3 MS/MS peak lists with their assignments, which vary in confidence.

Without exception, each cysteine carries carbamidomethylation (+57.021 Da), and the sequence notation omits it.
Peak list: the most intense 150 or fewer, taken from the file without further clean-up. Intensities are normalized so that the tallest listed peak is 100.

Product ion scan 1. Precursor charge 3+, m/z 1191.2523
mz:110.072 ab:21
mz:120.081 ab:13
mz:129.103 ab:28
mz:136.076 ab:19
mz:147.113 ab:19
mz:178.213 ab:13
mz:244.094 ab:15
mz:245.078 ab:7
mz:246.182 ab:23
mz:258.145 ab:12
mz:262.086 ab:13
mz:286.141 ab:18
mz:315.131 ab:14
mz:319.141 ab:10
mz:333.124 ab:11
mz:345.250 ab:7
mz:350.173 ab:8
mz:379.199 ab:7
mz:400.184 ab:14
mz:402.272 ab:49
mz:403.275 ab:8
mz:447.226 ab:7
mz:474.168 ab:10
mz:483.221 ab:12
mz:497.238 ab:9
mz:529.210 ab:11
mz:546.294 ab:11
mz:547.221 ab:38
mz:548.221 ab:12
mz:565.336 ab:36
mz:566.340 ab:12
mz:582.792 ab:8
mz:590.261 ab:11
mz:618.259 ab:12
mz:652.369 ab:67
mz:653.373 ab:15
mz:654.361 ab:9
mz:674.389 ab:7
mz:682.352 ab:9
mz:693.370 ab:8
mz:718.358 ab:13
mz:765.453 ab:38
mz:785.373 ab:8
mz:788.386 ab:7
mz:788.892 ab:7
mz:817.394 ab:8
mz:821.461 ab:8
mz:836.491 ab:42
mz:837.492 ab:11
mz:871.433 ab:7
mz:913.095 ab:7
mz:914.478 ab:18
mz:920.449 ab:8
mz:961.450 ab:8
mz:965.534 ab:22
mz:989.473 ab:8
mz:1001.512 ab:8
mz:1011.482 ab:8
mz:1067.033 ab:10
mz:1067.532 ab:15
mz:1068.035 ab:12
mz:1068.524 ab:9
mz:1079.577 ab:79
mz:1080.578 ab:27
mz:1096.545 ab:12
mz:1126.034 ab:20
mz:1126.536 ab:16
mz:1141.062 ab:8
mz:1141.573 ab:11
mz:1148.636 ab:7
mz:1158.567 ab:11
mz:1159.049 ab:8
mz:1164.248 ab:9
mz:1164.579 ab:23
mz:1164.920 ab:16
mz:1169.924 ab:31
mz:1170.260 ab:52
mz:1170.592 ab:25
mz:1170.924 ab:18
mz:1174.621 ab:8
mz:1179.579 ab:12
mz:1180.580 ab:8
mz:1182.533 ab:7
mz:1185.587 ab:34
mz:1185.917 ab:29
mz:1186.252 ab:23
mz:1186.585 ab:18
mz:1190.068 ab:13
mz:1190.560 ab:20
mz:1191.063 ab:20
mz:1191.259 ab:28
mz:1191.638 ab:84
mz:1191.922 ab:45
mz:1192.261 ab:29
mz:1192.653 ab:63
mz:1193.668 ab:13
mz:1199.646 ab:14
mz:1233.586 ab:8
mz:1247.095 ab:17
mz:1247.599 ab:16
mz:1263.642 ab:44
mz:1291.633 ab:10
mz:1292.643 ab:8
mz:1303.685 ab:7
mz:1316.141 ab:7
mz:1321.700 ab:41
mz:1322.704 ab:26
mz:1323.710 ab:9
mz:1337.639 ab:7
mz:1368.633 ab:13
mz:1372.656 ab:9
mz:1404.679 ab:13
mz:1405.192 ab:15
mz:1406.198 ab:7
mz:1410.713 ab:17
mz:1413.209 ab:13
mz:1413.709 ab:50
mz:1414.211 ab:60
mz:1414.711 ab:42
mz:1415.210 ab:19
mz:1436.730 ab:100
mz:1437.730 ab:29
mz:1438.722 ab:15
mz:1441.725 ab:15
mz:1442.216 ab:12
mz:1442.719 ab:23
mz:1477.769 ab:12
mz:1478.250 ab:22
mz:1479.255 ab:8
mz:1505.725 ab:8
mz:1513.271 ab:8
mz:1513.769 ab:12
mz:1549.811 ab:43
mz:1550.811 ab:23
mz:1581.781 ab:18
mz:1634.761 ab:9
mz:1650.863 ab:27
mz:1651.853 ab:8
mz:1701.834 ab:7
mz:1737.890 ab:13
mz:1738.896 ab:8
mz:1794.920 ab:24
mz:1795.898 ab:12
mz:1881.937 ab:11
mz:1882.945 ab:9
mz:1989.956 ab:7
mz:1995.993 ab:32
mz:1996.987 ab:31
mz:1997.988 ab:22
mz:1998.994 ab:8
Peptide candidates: none found

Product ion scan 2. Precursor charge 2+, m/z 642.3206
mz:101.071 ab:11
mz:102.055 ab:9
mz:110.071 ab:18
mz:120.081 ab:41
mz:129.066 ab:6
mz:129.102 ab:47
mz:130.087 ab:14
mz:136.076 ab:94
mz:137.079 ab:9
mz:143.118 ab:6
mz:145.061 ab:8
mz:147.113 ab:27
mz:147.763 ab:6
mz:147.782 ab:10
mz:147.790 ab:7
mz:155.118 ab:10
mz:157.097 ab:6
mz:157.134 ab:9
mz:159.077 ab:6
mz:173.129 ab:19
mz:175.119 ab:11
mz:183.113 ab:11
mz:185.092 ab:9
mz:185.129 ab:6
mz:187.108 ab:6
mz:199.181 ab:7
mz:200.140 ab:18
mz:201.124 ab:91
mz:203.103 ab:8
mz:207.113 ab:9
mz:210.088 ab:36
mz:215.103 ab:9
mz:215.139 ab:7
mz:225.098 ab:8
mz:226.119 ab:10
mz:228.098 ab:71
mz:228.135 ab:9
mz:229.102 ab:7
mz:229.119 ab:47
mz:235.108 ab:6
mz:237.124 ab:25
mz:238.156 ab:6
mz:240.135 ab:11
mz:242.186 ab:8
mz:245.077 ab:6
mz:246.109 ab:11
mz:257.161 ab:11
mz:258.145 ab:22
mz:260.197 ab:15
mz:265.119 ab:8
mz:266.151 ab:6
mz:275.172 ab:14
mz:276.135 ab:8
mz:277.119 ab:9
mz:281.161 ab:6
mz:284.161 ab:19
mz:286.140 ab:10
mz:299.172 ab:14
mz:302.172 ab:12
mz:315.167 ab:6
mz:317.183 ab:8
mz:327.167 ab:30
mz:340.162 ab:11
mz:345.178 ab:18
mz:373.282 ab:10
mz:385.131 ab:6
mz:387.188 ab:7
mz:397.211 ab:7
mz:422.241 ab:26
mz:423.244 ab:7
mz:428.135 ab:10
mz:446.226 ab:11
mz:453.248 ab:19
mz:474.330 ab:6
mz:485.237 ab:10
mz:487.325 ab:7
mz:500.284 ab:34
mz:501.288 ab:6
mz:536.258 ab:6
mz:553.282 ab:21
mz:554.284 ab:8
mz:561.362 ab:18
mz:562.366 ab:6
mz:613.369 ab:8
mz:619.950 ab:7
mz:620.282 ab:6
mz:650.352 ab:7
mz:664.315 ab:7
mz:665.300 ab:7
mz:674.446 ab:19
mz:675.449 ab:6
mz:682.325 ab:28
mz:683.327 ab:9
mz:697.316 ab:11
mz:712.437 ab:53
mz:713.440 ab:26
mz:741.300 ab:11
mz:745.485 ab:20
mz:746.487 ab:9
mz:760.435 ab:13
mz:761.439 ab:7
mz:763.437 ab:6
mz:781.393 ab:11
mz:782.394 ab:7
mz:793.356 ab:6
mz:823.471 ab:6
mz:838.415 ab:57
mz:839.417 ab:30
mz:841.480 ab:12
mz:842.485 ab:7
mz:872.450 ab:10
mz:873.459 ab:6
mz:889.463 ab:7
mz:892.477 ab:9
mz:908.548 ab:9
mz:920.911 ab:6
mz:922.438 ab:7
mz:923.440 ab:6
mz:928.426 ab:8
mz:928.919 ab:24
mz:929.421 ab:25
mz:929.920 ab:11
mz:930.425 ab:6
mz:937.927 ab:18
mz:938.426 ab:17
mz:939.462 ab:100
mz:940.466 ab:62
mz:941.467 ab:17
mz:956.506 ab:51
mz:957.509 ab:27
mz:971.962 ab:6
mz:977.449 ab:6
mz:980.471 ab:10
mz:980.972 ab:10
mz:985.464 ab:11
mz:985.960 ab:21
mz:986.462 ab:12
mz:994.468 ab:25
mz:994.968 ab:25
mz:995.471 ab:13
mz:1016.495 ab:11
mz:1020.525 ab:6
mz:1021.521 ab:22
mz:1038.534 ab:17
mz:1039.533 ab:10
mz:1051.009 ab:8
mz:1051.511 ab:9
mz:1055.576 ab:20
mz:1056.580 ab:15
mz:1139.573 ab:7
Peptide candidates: {"(ac)-TTVTGVEMFQK at M+1": 0.99}
Ion assignments:
147.113: y1
275.172: y2
422.241: y3
553.282: y4
682.325: y5
781.393: y6
838.415: y7
939.462: y8
1038.534: y9
1139.573: y10
129.102: y1-H2O
130.087: y1-NH3
257.161: y2-H2O
258.145: y2-NH3
536.258: y4-NH3
664.315: y5-H2O
665.300: y5-NH3
922.438: y8-NH3
1020.525: y9-H2O
284.161: int. TVT-H2O
286.140: int. GVE
302.172: int. TVT
387.188: int. TGVE
101.071: Imm-Q
102.055: Imm-E
120.081: Imm-F
423.244: y3 isotope
554.284: y4 isotope
683.327: y5 isotope
782.394: y6 isotope
839.417: y7 isotope
923.440: y8-NH3 isotope
940.466: y8 isotope
941.467: y8 2nd isotope
1021.521: y9-H2O isotope
1039.533: y9 isotope

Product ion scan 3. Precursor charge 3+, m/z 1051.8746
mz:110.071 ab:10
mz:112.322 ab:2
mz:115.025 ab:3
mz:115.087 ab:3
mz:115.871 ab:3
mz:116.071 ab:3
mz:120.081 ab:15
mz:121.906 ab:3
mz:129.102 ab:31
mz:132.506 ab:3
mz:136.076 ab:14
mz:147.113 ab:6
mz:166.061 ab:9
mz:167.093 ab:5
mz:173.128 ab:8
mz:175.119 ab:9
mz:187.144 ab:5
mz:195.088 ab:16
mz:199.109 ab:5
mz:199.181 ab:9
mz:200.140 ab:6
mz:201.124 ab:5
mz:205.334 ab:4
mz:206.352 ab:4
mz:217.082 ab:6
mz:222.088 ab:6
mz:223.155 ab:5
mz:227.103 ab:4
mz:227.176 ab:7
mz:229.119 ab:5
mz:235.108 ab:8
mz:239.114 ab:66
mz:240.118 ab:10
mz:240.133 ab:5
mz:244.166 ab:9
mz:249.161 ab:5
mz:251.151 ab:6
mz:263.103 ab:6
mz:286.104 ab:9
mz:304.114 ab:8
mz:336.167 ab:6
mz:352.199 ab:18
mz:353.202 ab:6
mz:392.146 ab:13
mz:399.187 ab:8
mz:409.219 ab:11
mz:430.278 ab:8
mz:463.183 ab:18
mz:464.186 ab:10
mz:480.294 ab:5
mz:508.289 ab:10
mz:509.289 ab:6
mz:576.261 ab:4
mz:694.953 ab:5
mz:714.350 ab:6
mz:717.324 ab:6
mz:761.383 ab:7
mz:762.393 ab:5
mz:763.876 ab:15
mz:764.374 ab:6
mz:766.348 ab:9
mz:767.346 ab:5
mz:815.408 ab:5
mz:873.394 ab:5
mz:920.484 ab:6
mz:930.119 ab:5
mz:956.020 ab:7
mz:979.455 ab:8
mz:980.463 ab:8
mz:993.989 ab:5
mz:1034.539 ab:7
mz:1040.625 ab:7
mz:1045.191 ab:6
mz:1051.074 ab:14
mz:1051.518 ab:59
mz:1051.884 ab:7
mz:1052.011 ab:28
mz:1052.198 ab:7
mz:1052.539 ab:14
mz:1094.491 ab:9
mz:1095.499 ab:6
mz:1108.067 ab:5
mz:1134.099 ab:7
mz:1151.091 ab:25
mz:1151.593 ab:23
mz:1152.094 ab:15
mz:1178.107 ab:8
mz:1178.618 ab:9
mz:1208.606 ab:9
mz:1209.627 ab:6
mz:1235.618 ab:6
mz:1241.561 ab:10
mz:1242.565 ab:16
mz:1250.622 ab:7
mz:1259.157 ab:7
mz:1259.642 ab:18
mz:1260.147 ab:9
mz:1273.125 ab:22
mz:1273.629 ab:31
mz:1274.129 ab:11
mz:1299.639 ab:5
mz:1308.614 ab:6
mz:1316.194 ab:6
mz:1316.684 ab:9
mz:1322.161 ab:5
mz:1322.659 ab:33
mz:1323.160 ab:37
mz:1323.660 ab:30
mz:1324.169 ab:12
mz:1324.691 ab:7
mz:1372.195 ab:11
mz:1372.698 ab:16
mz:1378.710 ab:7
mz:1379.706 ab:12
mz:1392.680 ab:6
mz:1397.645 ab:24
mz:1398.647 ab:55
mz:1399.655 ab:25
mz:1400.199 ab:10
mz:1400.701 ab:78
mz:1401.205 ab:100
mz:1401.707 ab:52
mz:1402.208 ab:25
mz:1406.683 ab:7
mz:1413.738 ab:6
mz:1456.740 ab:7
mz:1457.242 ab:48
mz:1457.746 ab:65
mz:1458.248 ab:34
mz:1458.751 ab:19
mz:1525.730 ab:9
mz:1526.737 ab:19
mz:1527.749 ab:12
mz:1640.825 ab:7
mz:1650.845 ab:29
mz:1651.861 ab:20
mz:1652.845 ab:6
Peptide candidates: unidentified

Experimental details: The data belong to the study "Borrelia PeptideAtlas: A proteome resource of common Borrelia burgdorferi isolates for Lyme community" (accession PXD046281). Species sampled: Borreliella burgdorferi.